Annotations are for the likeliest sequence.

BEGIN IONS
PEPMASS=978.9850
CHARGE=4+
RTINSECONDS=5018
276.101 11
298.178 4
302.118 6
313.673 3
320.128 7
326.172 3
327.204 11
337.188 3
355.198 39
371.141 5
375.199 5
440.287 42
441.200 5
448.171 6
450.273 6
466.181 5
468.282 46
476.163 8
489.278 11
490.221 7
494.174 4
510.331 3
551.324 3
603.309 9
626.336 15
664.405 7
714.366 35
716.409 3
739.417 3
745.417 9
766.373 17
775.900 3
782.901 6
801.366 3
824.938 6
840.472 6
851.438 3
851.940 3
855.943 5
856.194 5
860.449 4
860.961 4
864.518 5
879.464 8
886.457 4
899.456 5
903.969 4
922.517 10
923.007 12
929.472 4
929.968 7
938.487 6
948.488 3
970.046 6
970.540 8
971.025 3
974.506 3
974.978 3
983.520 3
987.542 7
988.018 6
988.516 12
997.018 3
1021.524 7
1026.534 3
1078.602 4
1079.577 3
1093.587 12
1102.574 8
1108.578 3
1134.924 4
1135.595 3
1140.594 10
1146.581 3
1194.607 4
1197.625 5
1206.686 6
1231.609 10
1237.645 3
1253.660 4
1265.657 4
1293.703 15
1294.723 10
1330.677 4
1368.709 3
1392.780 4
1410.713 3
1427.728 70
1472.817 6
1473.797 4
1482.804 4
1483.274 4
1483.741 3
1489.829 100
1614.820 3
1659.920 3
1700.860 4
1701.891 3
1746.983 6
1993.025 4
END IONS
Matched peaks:
- b3-H2O+, 302.118
- y6++, 313.673
- b3+, 320.128
- internal PVE, 326.172
- internal PVED, 441.200
- a4+, 466.181
- b4-H2O+, 476.163
- y5+, 489.278
- b4+, 494.174
- y6+, 626.336
- y13++, 714.366
- y7+, 739.417
- y8+, 840.472
- y17++, 886.457
- y9+, 987.542
- y20++, 1021.524
- y29+++, 1026.534
- y10+, 1102.574
- y33+++, 1140.594
- y22++, 1146.581
- y11+, 1231.609
- y24++, 1253.660
- y12+, 1330.677
- y13-NH3+, 1410.713
- y13+, 1427.728
- y16+, 1700.860
- y33-NH3++, 1701.891
Candidate peptides: {"SMTC[Propionamide]PSTGLTEDILTHIGNVASSVPVEDFTIHGGLSR": "90%"}
Modifications: propionamide on C4
Formula: C167H270N46O58S2
Calculated mass: 3911.9034 Da
Error: +1.9 ppm
Matched intensity: 29%
Backbone bonds with an ion: 17 of 36
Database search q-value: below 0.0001
Probably mixed in: LPSGLPVSLLTLYLDNNK (2+, m/z 979.05): b3+ 298.178, b4+ 355.198, y3+ 375.199, b5+ 468.282, y5+ 603.309, b7+ 664.405, y6+ 766.373, b9+ 864.518, y9+ 1093.587, y11+ 1293.703, y12+ 1392.780, y13+ 1489.829

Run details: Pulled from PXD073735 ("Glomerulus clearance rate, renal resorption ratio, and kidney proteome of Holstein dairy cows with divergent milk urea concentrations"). The origin of the sample is Bos taurus. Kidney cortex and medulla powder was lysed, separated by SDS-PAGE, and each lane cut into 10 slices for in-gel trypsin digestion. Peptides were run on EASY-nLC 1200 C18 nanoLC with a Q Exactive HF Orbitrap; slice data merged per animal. Sample details: strain: German Holstein; material: kidney cortex and medulla; medium: total mixed ration, 15% crude protein. Digestion protease: trypsin. Data acquired on Q Exactive HF.